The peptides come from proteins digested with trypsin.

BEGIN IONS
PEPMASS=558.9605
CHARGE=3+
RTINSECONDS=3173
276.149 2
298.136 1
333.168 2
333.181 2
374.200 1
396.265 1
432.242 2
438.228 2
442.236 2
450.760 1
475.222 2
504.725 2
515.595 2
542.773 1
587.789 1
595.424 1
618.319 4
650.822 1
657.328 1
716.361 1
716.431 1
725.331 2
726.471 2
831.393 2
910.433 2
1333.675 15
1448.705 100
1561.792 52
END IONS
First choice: IIDGRPLYEWVGEK, likely or LIDGRPLYEWVGEK, unlikely
The I/L forms fit the peaks equally well.
Measured neutral mass: 1673.860 Da
Fragment ions, assuming the first:
- y2, 276.15
- y4, 432.24
- int IDGR, 442.24
- y5, 618.32
- y7, 910.43
- y11, 1333.68
- y12, 1448.71
- y13, 1561.79